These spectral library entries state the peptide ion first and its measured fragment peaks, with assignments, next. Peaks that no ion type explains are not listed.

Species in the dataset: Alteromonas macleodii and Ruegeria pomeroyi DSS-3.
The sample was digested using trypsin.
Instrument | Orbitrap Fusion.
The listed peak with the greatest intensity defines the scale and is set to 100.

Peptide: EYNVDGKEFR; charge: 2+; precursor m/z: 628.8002
158.092 6 y1-NH3
175.119 37 y1
186.123 22 internal GK
214.118 9 internal NV
265.118 77 a2
275.102 29 b2-H2O
278.113 11 internal YN
293.113 22 b2
301.152 3 internal DGK
318.676 6 y5++
322.187 49 y2
329.145 5 internal NVD
376.190 6 y6++
389.145 54 b3-H2O
407.156 18 b3
416.718 3 y7-H2O++
425.724 10 y7++
451.229 23 y3
482.745 14 y8++
488.215 4 b4-H2O
564.278 9 y9++
579.323 6 y4
619.323 4 y5-NH3
619.793 18 precursor-H2O++
636.345 83 y5
733.357 11 y6-H2O
751.372 100 y6
832.426 4 y7-H2O
833.417 3 y7-NH3
850.441 35 y7
947.459 12 y8-NH3
964.484 43 y8
Match confidence: 0.99

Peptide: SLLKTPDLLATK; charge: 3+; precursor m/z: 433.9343
173.128 100 a2
201.123 26 b2
230.150 9 y2-H2O
248.160 16 y2
319.199 19 y3
326.172 10 internal PDL
343.235 8 internal LKT
432.281 13 y4
439.257 4 internal PDLL
545.366 7 y5
755.423 4 b7
757.446 19 y7
858.491 16 y8
Match confidence: 0.99

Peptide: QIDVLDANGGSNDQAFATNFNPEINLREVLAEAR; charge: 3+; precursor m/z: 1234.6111
175.119 33 y1
214.155 62 a2
225.124 24 b2-NH3
242.150 34 b2
246.156 54 y2
328.188 19 internal IDV
339.165 47 b3-H2O
340.149 28 b3-NH3
357.176 55 b3
438.237 25 b4-H2O
439.218 45 b4-NH3
456.246 32 b4
552.307 22 b5-NH3
666.345 23 b6-H2O
755.419 56 y13++
812.443 27 y14++
812.944 34 y14++ isotope
943.003 23 y16++
993.540 34 y17++
1029.043 43 y18++
1102.570 26 y19++
1103.081 63 y19++ isotope
1138.088 35 y20++
1193.631 12 y21-NH3++
1202.127 52 y21++
1228.615 19 precursor-H2O+++
1259.622 16 y22++
1316.666 17 y23++
1360.177 18 y24++
1388.698 15 y25++
1417.199 58 y26++
1465.709 19 y27-NH3++
1474.226 50 y27++
1492.809 16 y13-NH3
1509.757 40 y28++
1558.762 22 y29-NH3++
1567.256 38 y29++
1567.754 100 y29++ isotope
1623.786 23 y30++
1624.299 77 y30++ isotope
1730.850 14 y32++
1731.341 53 y32++ isotope
Match confidence: 0.99